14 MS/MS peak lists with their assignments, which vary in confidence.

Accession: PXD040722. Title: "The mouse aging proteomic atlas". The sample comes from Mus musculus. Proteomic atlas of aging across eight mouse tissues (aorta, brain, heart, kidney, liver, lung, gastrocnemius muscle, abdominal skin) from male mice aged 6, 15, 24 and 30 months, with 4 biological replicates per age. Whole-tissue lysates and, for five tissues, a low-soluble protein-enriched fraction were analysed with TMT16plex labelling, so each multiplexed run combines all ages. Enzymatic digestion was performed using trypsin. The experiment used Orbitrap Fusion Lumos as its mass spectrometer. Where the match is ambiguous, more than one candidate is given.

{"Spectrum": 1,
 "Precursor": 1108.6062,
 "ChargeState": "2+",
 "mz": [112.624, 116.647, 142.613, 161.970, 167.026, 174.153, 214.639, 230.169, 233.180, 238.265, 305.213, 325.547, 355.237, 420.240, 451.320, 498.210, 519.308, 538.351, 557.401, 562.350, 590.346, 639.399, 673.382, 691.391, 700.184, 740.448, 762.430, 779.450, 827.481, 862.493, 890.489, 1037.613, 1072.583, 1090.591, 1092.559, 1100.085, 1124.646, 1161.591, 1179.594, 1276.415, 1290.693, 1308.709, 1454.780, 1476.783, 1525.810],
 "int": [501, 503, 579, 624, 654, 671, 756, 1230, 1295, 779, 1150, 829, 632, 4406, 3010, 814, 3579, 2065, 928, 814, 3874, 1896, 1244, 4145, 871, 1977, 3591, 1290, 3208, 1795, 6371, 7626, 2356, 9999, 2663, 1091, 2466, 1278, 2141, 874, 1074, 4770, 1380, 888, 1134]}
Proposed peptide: [+304.2071]-DVATAQW[+15.9949]SPLSTTSK[+304.2071]
Conf.: 75%
Also possible: none of these (prob. 25%)
Labelled peaks: y1 +K[+304.2071] 451.320; y2 +S 538.351; y3 +T 639.399; y4 +T 740.448; y5 +S 827.481; y7 +PL 1037.613; y8 +S 1124.646; y10 +QW[+15.9949] 1454.780; y11 +A 1525.810; b1 +[+304.2071]-D 420.240; b2 +V 519.308; b3 +A 590.346; b4 +T 691.391; b5 +A 762.430; b6 +Q 890.489; b7 +W[+15.9949] 1092.559; b8 +S 1179.594; y9-H2O 1308.709; b4-H2O 673.382; b8-H2O 1161.591; a3 562.350; a6 862.493; p-NH3^2+ 1100.085; intact tag 305.213

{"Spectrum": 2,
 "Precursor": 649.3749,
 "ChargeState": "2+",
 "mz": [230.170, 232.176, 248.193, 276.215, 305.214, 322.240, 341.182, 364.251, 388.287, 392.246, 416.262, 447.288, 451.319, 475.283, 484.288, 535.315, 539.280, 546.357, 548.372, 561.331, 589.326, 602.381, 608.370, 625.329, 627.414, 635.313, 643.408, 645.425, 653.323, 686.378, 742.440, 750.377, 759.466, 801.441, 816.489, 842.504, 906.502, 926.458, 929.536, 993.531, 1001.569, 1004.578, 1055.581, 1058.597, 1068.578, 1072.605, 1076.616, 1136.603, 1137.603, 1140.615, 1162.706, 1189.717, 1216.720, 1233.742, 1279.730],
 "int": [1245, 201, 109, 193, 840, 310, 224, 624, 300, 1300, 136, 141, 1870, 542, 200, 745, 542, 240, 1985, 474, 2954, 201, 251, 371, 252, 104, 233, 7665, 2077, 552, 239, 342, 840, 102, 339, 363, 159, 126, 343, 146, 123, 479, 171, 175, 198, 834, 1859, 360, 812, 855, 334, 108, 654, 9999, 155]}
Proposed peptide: [+304.2071]-M[+31.9898]AGGPPK[+304.2071]
Conf.: 90%
Calculated monoisotopic mass: 1296.7357 Da
Labelled peaks: y1 +K[+304.2071] 451.319; y2 +P 548.372; y3 +P 645.425; y5 +GG 759.466; b2 +[+304.2071]-M[+31.9898]A 539.280; b4 +GG 653.323; b5 +P 750.377; y3-H2O 627.414; y5-NH3 742.440; b4-H2O 635.313; a4 625.329; intact tag 305.214

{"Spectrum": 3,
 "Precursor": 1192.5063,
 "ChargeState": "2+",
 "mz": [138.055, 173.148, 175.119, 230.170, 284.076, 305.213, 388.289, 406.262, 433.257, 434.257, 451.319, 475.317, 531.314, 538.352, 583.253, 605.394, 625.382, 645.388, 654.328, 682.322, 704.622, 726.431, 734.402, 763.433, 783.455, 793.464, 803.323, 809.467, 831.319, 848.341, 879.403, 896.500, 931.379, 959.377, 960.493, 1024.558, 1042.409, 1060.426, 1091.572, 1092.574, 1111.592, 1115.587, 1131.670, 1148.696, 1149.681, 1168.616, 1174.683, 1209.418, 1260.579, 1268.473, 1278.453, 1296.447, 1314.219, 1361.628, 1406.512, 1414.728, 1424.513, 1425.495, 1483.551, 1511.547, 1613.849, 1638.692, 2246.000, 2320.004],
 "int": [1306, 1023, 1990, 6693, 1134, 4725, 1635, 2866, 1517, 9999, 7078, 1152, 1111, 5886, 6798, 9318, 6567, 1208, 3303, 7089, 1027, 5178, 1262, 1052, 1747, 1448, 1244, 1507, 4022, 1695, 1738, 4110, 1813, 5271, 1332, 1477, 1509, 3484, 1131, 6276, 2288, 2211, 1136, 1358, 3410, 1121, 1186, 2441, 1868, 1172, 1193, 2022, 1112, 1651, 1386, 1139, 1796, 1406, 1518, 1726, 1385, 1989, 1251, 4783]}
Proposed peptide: [+304.2071]-EC[+45.9877]VC[+45.9877]QTC[+45.9877]SQSM[+15.9949]TSSK[+304.2071]
Conf.: 90%
Labelled peaks: y1 +K[+304.2071] 451.319; y2 +S 538.352; y3 +S 625.382; y4 +T 726.431; y6 +SM[+15.9949] 960.493; b1 +[+304.2071]-E 434.257; b2 +C[+45.9877] 583.253; b3 +V 682.322; b4 +C[+45.9877] 831.319; b5 +Q 959.377; b6 +T 1060.426; b7 +C[+45.9877] 1209.418; b8 +S 1296.447; b9 +Q 1424.513; b10 +S 1511.547; y5-CH4SO 809.467; y6-CH4SO 896.500; y7-CH4SO 1024.558; y8-CH4SO 1111.592; y9-CH4SO 1260.579; y10-CH4SO 1361.628; y12-CH4SO 1638.692; b6-H2O 1042.409; b8-H2O 1278.453; b9-H2O 1406.512; a1 406.262; a3 654.328; a4 803.323; a5 931.379; a10 1483.551; intact tag 305.213

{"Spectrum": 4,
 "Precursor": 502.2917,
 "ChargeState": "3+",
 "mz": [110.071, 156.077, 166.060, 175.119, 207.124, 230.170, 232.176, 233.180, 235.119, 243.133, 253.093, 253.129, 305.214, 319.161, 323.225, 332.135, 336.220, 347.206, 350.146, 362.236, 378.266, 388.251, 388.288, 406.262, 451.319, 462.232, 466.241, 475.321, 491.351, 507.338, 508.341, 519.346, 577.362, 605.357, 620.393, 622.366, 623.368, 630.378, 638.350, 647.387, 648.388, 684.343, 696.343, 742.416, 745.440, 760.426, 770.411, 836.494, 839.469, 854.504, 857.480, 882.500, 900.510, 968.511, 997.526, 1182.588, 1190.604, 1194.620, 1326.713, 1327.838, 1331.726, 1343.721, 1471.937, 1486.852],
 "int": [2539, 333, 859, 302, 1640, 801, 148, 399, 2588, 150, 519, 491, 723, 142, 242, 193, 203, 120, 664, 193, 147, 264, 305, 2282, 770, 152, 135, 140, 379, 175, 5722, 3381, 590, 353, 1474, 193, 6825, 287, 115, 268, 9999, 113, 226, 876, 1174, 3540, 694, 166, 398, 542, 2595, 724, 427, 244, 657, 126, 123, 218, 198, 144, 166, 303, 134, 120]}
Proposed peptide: [+304.2071]-TLEPHN[+0.9840]GK[+304.2071]
Conf.: 99%
Calculated monoisotopic mass: 1503.8542 Da
Labelled peaks: y1 +K[+304.2071] 451.319; y2 +G 508.341; y3 +N[+0.9840] 623.368; y4 +H 760.426; y5 +P 857.480; b1 +[+304.2071]-T 406.262; b2 +L 519.346; b3 +E 648.388; b4 +P 745.440; b5 +H 882.500; b6 +N[+0.9840] 997.526; y3-H2O 605.357; y4-H2O 742.416; y6-H2O 968.511; b3-H2O 630.378; a1 378.266; a2 491.351; a3 620.393; a5 854.504; internal PH-CO 207.124; internal PH 235.119; internal LE 243.133; internal HN[+0.9840] 253.093; internal PHN[+0.9840] 350.146; imm H 110.071; intact tag 305.214

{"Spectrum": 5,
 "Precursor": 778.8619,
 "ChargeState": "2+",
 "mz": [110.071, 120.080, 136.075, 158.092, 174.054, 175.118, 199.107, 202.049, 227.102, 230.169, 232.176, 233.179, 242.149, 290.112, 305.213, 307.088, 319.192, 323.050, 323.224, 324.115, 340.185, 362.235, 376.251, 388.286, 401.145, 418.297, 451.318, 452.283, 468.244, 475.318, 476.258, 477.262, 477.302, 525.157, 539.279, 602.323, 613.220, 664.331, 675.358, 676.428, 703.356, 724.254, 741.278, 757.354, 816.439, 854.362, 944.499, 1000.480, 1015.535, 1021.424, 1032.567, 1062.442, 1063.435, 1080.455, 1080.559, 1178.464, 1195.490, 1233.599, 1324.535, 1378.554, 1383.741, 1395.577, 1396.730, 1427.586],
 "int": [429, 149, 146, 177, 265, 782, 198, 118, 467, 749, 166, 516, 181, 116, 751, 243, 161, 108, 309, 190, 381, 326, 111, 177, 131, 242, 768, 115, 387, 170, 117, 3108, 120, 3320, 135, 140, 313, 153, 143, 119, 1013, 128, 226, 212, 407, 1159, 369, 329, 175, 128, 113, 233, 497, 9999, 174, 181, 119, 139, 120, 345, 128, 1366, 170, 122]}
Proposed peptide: [+304.2071]-GDPELQAW[+31.9898]C[+45.9877]R
Conf.: 40%
Also possible: none of these (prob. 60%)
Labelled peaks: y1 +R 175.118; y2 +C[+45.9877] 324.115; y4 +AW[+31.9898] 613.220; y5 +Q 741.278; y6 +L 854.362; y8 +PE 1080.455; y9 +D 1195.490; b1 +[+304.2071]-G 362.235; b2 +D 477.262; b4 +PE 703.356; b5 +L 816.439; b6 +Q 944.499; b7 +A 1015.535; b8 +W[+31.9898] 1233.599; y1-NH3 158.092; y2-NH3 307.088; y3-NH3 525.157; y5-NH3 724.254; y8-H2O 1062.442; y8-NH3 1063.435; y9-NH3 1178.464; a4 675.358; internal PE-CO 199.107; internal PE 227.102; internal LQ 242.149; internal AW[+31.9898] 290.112; internal PEL 340.185; internal PELQ 468.244; internal PELQA 539.279; internal PELQAW[+31.9898] 757.354; intact tag 305.213

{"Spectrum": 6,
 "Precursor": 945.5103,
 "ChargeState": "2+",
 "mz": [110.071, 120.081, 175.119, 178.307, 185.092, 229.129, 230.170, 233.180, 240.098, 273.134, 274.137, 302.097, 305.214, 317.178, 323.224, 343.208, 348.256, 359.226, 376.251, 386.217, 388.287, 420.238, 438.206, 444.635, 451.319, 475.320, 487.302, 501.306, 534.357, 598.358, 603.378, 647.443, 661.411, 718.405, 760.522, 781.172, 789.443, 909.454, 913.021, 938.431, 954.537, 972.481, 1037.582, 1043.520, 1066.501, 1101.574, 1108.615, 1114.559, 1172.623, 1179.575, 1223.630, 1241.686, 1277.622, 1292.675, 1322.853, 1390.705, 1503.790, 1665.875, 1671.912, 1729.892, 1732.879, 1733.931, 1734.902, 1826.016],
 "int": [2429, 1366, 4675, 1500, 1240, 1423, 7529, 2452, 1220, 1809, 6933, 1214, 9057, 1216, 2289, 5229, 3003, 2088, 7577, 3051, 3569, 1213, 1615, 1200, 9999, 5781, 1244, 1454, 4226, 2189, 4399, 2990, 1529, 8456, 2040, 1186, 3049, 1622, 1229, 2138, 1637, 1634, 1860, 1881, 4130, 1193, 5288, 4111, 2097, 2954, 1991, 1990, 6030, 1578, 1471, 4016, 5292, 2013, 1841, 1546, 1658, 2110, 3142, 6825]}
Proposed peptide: [+304.2071]-AVQN[+0.9840]AC[+45.9877]QILM[+15.9949]K[+304.2071]
Conf.: 90%
Labelled peaks: y1 +K[+304.2071] 451.319; y2 +M[+15.9949] 598.358; y6 1101.574; y7 +A 1172.623; b1 +[+304.2071]-A 376.251; b2 +V 475.320; b3 +Q 603.378; b4 +N[+0.9840] 718.405; b5 +A 789.443; b6 +C[+45.9877] 938.431; b7 +Q 1066.501; b8 +I 1179.575; b9 +L 1292.675; y2-CH4SO 534.357; y3-CH4SO 647.443; y4-CH4SO 760.522; y6-CH4SO 1037.582; y7-CH4SO 1108.615; a1 348.256; intact tag 305.214

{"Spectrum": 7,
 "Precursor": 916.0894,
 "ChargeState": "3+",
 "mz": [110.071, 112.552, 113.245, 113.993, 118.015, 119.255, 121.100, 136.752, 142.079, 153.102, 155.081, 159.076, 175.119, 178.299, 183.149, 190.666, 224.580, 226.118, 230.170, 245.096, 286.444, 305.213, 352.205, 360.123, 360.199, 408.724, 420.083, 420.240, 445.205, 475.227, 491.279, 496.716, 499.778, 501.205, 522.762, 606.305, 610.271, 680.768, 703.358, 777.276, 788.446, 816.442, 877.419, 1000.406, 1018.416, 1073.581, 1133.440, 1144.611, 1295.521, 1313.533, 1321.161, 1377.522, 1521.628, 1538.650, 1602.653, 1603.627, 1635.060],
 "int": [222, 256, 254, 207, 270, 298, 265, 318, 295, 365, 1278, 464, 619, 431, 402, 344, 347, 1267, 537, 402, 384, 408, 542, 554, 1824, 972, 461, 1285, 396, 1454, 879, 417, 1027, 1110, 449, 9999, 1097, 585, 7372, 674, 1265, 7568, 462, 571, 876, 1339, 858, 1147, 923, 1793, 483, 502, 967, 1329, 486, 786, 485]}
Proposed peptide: [+304.2071]-DADPLVTGAPGAPM[+15.9949]DLQC[+45.9877]H[+15.9949]DANR
Conf.: 25%
Also possible: [+304.2071]-DADPLVTGAP[+15.9949]GAPMDLQC[+45.9877]H[+15.9949]DANR (prob. 10%); [+304.2071]-DADPLVTGAPGAP[+15.9949]MDLQC[+45.9877]H[+15.9949]DANR (prob. 5%); none of these (prob. 60%)
The doubt is over which residue is modified.
Labelled peaks (first sequence): y1 +R 175.119; y3 +AN 360.199; y4 +D 475.227; y6 +C[+45.9877]H[+15.9949] 777.276; y8 +LQ 1018.416; y9 +D 1133.440; y11 +PM[+15.9949] 1377.522; y14 +PGA 1602.653; b1 +[+304.2071]-D 420.240; b2 +A 491.279; b3 +D 606.305; b4 +P 703.358; b5 +L 816.442; b8 +VTG 1073.581; b9 +A 1144.611; y5-H2O 610.271; y8-H2O 1000.406; y8-NH3^2+ 501.205; y11-CH4SO 1313.533; y14-CH4SO 1538.650; a5 788.446; internal PG 155.081; internal TG 159.076; internal GAP 226.118; internal PM[+15.9949] 245.096; internal PM[+15.9949]D 360.123; imm H 110.071; intact tag 305.213

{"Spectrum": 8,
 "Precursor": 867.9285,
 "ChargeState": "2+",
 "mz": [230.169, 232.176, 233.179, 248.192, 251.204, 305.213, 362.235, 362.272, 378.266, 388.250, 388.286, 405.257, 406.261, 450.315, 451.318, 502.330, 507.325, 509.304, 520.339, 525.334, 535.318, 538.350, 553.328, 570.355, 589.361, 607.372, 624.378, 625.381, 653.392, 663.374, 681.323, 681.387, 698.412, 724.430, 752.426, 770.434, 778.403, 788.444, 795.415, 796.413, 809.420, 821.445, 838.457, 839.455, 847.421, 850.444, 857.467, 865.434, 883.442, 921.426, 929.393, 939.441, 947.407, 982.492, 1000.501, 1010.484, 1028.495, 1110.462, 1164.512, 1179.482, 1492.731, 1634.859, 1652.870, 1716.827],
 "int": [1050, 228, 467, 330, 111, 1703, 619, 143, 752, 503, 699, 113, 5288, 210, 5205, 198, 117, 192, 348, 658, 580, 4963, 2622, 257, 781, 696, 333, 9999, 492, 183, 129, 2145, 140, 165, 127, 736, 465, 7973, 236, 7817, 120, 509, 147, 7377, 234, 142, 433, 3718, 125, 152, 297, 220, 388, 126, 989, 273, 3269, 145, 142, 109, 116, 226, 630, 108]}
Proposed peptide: [+304.2071]-TFQDC[+47.9847]YSSK[+304.2071]
Conf.: 40%
Also possible: none of these (prob. 60%)
Labelled peaks: y1 +K[+304.2071] 451.318; y2 +S 538.350; y3 +S 625.381; y4 +Y 788.444; y5 +C[+47.9847] 939.441; b1 +[+304.2071]-T 406.261; b2 +F 553.328; b3 +Q 681.387; b4 +D 796.413; b5 +C[+47.9847] 947.407; b6 +Y 1110.462; y2-H2O 520.339; y3-H2O 607.372; y4-H2O 770.434; y5-H2O 921.426; y7-H2O 1164.512; b2-H2O 535.318; b3-H2O 663.374; b4-H2O 778.403; b5-H2O 929.393; b7-H2O 1179.482; a1 378.266; a2 525.334; a3 653.392; intact tag 305.213

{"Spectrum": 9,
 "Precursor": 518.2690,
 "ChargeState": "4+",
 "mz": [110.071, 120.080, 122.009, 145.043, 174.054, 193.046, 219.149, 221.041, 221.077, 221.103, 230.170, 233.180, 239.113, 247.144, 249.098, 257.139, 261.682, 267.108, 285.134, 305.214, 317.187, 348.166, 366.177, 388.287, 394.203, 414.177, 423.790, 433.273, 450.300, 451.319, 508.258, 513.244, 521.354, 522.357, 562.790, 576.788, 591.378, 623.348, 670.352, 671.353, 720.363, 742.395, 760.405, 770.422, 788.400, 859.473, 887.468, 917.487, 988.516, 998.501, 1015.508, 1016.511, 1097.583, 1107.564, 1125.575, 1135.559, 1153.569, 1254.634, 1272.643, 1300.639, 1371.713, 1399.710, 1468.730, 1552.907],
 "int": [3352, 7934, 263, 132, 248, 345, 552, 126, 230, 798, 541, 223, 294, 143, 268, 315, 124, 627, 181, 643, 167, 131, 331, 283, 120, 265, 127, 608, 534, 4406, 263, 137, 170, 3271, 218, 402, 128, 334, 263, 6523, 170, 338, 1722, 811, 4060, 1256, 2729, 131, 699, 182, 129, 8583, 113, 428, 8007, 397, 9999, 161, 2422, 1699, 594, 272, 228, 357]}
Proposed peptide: [+304.2071]-QW[+31.9898]HVEHFVC[+45.9877]AK[+304.2071]
Conf.: 40%
Also possible: none of these (prob. 60%)
Labelled peaks: y1 +K[+304.2071] 451.319; y2 +A 522.357; y2^2+ 261.682; y3 +C[+45.9877] 671.353; y4 +V 770.422; y5 +F 917.487; b1 +[+304.2071]-Q 433.273; b3 +W[+31.9898]H 788.400; b4 +V 887.468; b5 +E 1016.511; b6 +H 1153.569; b7 +F 1300.639; b8 +V 1399.710; b5-H2O 998.501; b6-H2O 1135.559; a2 623.348; a3 760.405; a4 859.473; a5 988.516; a6 1125.575; a7 1272.643; a8 1371.713; internal C[+45.9877]A-CO 193.046; internal FV-CO 219.149; internal C[+45.9877]A 221.041; internal EH-CO 239.113; internal FV 247.144; internal EH-H2O 249.098; internal HF-CO 257.139; internal EH 267.108; internal HF 285.134; internal HVE-H2O 348.166; internal HVE 366.177; internal EHF 414.177; internal VEHF 513.244; imm H 110.071; imm F 120.080; intact tag 305.214

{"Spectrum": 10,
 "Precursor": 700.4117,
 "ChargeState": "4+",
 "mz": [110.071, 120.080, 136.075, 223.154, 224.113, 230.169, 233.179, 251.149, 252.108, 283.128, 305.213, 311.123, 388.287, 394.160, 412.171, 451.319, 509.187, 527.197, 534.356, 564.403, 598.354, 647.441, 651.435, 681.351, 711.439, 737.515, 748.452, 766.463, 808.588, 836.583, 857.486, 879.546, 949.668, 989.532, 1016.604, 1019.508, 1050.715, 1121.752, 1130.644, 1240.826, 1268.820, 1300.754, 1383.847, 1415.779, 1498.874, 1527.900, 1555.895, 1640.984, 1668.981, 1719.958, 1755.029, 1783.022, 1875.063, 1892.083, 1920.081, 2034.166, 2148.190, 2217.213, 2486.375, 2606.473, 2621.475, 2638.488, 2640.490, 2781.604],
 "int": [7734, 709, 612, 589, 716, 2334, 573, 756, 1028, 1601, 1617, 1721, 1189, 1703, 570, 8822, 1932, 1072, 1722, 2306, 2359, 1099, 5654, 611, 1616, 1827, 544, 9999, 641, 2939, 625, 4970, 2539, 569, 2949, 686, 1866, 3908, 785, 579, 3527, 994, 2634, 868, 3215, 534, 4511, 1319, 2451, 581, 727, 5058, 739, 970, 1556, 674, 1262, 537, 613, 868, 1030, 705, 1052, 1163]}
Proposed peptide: [+304.2071]-K[+304.2071]VITAFN[+0.9840]DGLNHLDSLK[+304.2071]
Conf.: 99%
Calculated monoisotopic mass: 2797.6160 Da
Labelled peaks: y1 +K[+304.2071] 451.319; y2 +L 564.403; y3 +S 651.435; y4 +D 766.463; y5 +L 879.546; y6 +H 1016.604; y7 +N 1130.644; y9 +GL 1300.754; y10 +D 1415.779; b1 +[+304.2071]-K[+304.2071] 737.515; b2 +V 836.583; b3 +I 949.668; b4 +T 1050.715; b5 +A 1121.752; b6 +F 1268.820; b7 +N[+0.9840] 1383.847; b8 +D 1498.874; b9 +G 1555.895; b10 +L 1668.981; b11 +N 1783.022; b12 +H 1920.081; b14 +LD 2148.190; y4-H2O 748.452; b15-H2O 2217.213; a2 808.588; a6 1240.826; a9 1527.900; a10 1640.984; a11 1755.029; a12 1892.083; internal HL-CO 223.154; internal NH-CO 224.113; internal HL 251.149; internal NH 252.108; imm H 110.071; imm F 120.080; intact tag 305.213

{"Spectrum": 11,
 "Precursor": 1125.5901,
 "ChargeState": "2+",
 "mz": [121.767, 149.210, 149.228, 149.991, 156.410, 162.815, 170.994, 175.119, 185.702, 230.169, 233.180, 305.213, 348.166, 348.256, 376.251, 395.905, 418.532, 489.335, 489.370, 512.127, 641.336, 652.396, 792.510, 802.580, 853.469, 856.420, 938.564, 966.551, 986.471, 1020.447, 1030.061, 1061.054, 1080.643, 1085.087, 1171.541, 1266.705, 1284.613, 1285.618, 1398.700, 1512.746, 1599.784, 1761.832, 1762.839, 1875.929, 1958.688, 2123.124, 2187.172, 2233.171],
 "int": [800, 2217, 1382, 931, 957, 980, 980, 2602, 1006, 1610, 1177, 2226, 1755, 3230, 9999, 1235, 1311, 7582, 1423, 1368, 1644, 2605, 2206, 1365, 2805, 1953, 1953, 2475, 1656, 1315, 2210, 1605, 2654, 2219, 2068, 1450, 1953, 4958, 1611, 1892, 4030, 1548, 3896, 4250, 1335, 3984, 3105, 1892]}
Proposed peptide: [+304.2071]-ALYSNILGEENTYLW[+3.9949]R
Conf.: 90%
Calculated monoisotopic mass: 2249.1653 Da
Labelled peaks: y1 +R 175.119; y4 +YLW[+3.9949] 641.336; y6 +NT 856.420; y9 +GEE 1171.541; y10 +L 1284.613; y14 1761.832; b1 +[+304.2071]-A 376.251; b2 +L 489.335; b3 +Y 652.396; b5 +SN 853.469; b6 +I 966.551; y2-NH3 348.166; a1 348.256; intact tag 305.213

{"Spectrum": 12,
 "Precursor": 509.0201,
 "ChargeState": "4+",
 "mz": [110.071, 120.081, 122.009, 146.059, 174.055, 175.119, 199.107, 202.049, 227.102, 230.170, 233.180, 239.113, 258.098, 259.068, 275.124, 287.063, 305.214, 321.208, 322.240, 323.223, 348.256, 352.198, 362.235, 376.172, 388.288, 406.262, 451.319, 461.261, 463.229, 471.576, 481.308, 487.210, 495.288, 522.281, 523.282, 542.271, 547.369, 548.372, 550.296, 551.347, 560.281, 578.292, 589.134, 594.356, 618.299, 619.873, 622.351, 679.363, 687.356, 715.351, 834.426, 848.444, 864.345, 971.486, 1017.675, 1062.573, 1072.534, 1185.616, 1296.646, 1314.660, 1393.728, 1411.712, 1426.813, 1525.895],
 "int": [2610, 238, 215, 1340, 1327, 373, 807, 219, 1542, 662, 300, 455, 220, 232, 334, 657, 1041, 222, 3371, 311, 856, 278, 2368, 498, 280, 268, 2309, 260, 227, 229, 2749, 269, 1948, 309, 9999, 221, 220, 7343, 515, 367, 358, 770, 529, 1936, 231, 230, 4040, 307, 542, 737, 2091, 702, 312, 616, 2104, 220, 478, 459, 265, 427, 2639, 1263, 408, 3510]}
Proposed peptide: [+304.2071]-W[+31.9898]VPEITHHC[+45.9877]PK[+304.2071]
Conf.: 40%
Also possible: none of these (prob. 60%)
Labelled peaks: y1 +K[+304.2071] 451.319; y2 +P 548.372; y4 +HC[+45.9877] 834.426; y5 +H 971.486; y6 +T 1072.534; y7 +I 1185.616; y8 +E 1314.660; y9 +P 1411.712; b1 +[+304.2071]-W[+31.9898] 523.282; b2 +V 622.351; b4 +PE 848.444; b6 +IT 1062.573; y8-H2O 1296.646; a1 495.288; a2 594.356; internal PE-CO 199.107; internal PE 227.102; internal TH 239.113; internal HC[+45.9877]-CO 259.068; internal HH 275.124; internal HC[+45.9877] 287.063; internal ITH 352.198; internal THH 376.172; internal PEITH 578.292; internal PEITHH 715.351; imm H 110.071; intact tag 305.214

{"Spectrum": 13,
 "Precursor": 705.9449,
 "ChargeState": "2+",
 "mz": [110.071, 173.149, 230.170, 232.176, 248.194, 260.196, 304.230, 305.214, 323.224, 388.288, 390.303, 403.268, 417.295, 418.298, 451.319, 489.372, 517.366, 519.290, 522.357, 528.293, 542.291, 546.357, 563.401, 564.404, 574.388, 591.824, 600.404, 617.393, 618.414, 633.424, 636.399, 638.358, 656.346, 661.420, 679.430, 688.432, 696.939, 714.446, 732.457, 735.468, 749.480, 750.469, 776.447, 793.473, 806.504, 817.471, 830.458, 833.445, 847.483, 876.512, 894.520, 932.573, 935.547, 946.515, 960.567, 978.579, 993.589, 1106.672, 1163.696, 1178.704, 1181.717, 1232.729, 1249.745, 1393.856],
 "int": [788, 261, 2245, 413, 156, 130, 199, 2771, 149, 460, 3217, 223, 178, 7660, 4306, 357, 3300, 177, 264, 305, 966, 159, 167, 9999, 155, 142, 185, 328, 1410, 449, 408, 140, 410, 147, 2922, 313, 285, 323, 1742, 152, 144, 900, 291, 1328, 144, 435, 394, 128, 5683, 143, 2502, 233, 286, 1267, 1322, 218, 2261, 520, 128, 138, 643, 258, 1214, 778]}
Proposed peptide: [+304.2071]-IVTNN[+0.9840]LK[+304.2071]
Conf.: 98%
Calculated monoisotopic mass: 1409.8739 Da
Labelled peaks: y1 +K[+304.2071] 451.319; y2 +L 564.404; y3 +N[+0.9840] 679.430; y4 +N 793.473; y5 +T 894.520; y6 +V 993.589; b1 +[+304.2071]-I 418.298; b2 +V 517.366; b3 +T 618.414; b4 +N 732.457; b5 +N[+0.9840] 847.483; b6 +L 960.567; y3-H2O 661.420; y4-NH3 776.447; y5-H2O 876.512; b3-H2O 600.404; b4-H2O 714.446; b5-NH3 830.458; a1 390.303; a2 489.372; a6 932.573; p-H2O^2+ 696.939; intact tag 305.214

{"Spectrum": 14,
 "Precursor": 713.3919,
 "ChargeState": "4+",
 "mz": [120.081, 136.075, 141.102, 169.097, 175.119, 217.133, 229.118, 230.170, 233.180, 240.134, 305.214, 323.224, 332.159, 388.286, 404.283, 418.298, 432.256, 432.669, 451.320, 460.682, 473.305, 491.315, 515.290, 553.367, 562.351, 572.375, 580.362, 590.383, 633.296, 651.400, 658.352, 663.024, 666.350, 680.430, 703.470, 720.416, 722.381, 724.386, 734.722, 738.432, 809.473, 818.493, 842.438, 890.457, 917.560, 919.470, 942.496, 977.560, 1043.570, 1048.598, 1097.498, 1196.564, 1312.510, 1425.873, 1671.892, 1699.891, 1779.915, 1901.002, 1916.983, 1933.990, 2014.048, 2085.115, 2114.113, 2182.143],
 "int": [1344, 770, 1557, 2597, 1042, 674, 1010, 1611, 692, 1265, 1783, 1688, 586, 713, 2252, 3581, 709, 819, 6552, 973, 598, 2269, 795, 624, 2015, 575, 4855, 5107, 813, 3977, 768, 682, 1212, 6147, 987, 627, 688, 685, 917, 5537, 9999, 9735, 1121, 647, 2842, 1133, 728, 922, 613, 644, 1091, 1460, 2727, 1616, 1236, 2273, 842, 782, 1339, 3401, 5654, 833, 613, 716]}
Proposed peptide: [+304.2071]-VSVLDVPGPPGPIEISNVSAEK[+304.2071], carrying a calcium ion in place of two protons (+37.947 Da) at an undetermined site
Conf.: 90%
Labelled peaks: y1 +K[+304.2071] 451.320; y2 +E 580.362; y3 +A 651.400; y4 +S 738.432; y14 1779.915; y14^2+ 890.457; y16 +PG 1933.990; b1 +[+304.2071]-V 404.283; b2 +S 491.315; b3 +V 590.383; b4 +L 703.470; b5 +D 818.493; b6 +V 917.560; b14 1699.891; b17 +ISN 2014.048; y2-H2O 562.351; y4-H2O 720.416; b2-H2O 473.305; b3-H2O 572.375; b19-H2O 2182.143; a14 1671.892; internal LD 229.118; intact tag 305.214